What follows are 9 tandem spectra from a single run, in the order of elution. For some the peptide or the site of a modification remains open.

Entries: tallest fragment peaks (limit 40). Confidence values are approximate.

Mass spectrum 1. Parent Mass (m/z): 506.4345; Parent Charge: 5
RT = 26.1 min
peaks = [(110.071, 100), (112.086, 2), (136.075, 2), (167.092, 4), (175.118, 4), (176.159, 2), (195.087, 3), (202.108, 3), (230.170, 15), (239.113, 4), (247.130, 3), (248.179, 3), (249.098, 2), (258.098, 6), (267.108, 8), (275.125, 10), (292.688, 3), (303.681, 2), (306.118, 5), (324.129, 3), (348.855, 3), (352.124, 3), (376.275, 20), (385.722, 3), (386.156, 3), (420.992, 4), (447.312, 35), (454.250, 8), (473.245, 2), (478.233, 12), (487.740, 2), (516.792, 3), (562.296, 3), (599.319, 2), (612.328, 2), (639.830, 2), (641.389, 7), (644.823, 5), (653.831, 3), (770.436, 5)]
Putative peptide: [TMT6plex]-S[Phospho]SSRPC[Carbamidomethyl]S[Phospho]PVHHHEGHAK[TMT6plex]
Estimated confidence: very weak, 30%
Could also be: [TMT6plex]-SSS[Phospho]RPC[Carbamidomethyl]S[Phospho]PVHHHEGHAK[TMT6plex] (very weak, 20%); [TMT6plex]-SS[Phospho]SRPC[Carbamidomethyl]S[Phospho]PVHHHEGHAK[TMT6plex] (very weak, 20%); [TMT6plex]-S[Phospho]SS[Phospho]RPC[Carbamidomethyl]SPVHHHEGHAK[TMT6plex] (very weak, 5%)
The peaks do not settle the modification site.
Neutral mass: 2527.136 Da
Explained peaks under the best match: 376.275 -> y1+, 447.312 -> y2+, 292.688 -> y3++, 641.389 -> y4+, 770.436 -> y5+, 385.722 -> y5++, 454.250 -> y6++, 348.855 -> y7+++, 167.092 -> internal-GH-CO, 195.087 -> internal-GH, 239.113 -> internal-HE-CO, 247.130 -> internal-HH-CO, 249.098 -> internal-HE-H2O, 267.108 -> internal-HE, 275.125 -> internal-HH, 306.118 -> internal-HEG-H2O, 324.129 -> internal-HEG, 110.071 -> imm(H), 112.086 -> imm(R-NH3), 230.170 -> cleaved tag

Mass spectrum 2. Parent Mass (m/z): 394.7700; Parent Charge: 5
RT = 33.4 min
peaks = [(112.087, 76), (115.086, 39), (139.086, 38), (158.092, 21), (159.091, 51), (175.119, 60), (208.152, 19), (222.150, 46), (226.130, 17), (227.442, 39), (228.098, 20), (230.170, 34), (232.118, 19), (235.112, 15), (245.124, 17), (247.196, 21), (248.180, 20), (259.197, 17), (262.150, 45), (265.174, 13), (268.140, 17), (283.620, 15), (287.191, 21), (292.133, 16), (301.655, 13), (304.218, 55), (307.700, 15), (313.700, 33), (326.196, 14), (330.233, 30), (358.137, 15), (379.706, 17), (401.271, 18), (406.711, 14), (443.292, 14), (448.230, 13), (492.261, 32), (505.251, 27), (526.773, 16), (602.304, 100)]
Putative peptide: no reliable match
Neutral mass: 1968.814 Da

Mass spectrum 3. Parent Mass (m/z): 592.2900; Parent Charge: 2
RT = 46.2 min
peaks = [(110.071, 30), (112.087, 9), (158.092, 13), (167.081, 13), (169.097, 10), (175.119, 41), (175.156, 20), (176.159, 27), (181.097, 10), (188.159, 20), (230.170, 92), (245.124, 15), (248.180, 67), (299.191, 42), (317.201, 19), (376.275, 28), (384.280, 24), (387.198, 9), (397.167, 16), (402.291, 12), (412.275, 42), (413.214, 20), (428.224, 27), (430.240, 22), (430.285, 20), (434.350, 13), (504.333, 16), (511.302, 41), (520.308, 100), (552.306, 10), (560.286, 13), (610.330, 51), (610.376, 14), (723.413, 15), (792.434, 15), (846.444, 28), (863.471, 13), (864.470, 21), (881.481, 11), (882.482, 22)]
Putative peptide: [TMT6plex]-S[Phospho]IPM[Oxidation]PASR
Estimated confidence: strong, 85%
Mods: a TMT 6/10/11-plex tag on the N-terminus, phosphorylation on S1 and oxidation on M4
Mass error: -1.4 ppm
From protein: Insulin receptor substrate 1 (IRS1, P35568)
Location: 374-381
Neutral mass: 1182.565 Da
Explained peaks: 175.119 -> y1+, 430.240 -> y4+, 397.167 -> b1+, 158.092 -> y1-NH3+, 245.124 -> y2-NH3+, 413.214 -> y4-NH3+, 610.330 -> y6-CH4SO+, 723.413 -> y7-CH4SO+, 412.275 -> b2-H3PO4+, 112.087 -> imm(R-NH3), 230.170 -> cleaved tag

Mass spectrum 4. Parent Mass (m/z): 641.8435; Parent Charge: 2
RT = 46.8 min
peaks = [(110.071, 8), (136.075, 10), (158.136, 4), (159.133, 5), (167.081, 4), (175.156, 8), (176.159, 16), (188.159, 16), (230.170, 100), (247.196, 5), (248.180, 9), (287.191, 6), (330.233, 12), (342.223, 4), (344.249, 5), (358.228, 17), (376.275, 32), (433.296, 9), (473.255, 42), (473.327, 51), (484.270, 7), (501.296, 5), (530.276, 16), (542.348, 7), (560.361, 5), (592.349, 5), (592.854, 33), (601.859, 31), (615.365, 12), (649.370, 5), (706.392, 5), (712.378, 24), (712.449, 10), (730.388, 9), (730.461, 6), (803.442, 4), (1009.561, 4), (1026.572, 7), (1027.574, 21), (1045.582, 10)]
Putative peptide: [TMT6plex]-QDGLS[Phospho]PK[TMT6plex]
Estimated confidence: strong, 90%
Mods: a TMT 6/10/11-plex tag on the N-terminus, phosphorylation on S5 and a TMT 6/10/11-plex tag on K7
Mass error: -0.9 ppm
From protein: SH3 and PX domain-containing protein 2B (SH3PXD2B, A1X283)
Location: 716-722
Neutral mass: 1281.672 Da
Explained peaks: 376.275 -> y1+, 473.327 -> y2+, 358.228 -> b1+, 473.255 -> b2+, 530.276 -> b3+, 542.348 -> y3-H3PO4+, 712.449 -> y5-H3PO4+, 712.378 -> b5-H3PO4+, 330.233 -> a1+, 592.854 -> p-H3PO4++, 230.170 -> cleaved tag

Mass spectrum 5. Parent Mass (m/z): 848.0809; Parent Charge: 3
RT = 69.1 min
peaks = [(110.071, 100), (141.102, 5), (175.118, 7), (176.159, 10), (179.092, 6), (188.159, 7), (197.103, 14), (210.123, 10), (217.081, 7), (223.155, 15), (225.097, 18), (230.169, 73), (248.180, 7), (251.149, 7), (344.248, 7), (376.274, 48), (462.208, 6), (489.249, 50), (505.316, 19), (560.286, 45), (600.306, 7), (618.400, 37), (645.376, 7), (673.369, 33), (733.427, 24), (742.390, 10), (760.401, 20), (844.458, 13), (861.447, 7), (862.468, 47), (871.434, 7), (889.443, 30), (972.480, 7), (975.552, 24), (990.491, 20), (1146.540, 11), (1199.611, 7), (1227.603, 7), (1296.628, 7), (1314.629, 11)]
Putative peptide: [TMT6plex]-GSDALSETSSVS[Phospho]HIEDLEK[TMT6plex]
Estimated confidence: weak, 40%
Could also be: [TMT6plex]-GSDALSETSS[Phospho]VSHIEDLEK[TMT6plex] (weak, 40%); [TMT6plex]-GSDALSETS[Phospho]SVSHIEDLEK[TMT6plex] (very weak, 20%)
The peaks do not settle the modification site.
From protein: Pyridoxal-dependent decarboxylase domain-containing protein 1 (PDXDC1, Q6P996)
Location: 713-731
Neutral mass: 2541.221 Da
Explained peaks under the best match: 376.274 -> y1+, 505.316 -> y2+, 618.400 -> y3+, 733.427 -> y4+, 862.468 -> y5+, 975.552 -> y6+, 489.249 -> b3+, 560.286 -> b4+, 673.369 -> b5+, 760.401 -> b6+, 889.443 -> b7+, 990.491 -> b8+, 844.458 -> y5-H2O+, 742.390 -> b6-H2O+, 871.434 -> b7-H2O+, 972.480 -> b8-H2O+, 1146.540 -> b10-H2O+, 645.376 -> a5+, 861.447 -> a7+, 217.081 -> internal-SE, 223.155 -> internal-HI-CO, 251.149 -> internal-HI, 110.071 -> imm(H), 230.169 -> cleaved tag

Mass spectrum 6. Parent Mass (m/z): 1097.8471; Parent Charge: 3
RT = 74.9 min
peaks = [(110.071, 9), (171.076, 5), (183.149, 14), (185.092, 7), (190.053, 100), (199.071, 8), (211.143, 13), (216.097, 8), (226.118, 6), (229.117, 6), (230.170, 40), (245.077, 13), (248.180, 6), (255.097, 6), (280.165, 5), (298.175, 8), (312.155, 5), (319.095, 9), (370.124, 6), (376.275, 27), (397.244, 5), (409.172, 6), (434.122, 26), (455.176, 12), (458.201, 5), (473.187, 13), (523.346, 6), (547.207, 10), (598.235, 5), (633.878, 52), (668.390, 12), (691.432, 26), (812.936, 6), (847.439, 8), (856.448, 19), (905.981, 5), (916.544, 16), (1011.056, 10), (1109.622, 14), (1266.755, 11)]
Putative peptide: unassigned
Neutral mass: 3290.519 Da

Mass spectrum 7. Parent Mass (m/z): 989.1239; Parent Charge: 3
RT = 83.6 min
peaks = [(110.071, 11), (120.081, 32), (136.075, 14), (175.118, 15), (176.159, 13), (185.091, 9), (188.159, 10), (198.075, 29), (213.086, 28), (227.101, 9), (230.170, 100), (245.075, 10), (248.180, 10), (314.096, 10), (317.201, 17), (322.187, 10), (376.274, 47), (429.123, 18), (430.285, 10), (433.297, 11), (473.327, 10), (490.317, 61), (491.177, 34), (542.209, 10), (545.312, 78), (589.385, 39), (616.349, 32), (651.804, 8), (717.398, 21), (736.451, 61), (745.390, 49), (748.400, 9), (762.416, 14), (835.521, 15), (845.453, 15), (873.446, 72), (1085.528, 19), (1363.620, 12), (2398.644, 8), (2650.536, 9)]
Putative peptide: unassigned
Neutral mass: 2964.350 Da

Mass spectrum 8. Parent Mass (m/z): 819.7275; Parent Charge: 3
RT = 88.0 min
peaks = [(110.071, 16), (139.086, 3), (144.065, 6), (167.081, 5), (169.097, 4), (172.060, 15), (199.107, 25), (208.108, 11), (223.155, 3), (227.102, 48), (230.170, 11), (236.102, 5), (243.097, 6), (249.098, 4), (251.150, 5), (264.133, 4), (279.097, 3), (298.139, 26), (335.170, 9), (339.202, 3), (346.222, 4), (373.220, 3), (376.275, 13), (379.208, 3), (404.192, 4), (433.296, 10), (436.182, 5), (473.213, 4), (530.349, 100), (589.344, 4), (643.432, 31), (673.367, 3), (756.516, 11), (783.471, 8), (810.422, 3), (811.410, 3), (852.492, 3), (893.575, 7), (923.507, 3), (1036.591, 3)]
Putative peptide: none found
Neutral mass: 2456.161 Da

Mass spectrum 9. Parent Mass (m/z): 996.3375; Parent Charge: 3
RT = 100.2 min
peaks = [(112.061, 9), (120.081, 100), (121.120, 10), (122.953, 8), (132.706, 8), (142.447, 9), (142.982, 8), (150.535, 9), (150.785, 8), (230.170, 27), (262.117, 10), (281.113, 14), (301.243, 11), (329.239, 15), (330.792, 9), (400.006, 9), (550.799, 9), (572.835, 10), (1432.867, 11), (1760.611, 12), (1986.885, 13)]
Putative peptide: unidentified
Neutral mass: 2985.991 Da

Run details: Sample source (organism): Homo sapiens. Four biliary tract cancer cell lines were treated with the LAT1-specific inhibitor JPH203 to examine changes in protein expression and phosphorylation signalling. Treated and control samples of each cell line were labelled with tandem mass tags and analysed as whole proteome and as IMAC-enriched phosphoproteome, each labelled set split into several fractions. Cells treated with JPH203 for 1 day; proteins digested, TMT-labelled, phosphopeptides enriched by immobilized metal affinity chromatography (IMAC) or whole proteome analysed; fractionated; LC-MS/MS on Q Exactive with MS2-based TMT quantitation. Conditions of this sample: strain: KKU-100; material: biliary tract cancer cells; extract: IMAC phosphopeptide enrichment. enzyme=trypsin. Spectra from Q Exactive.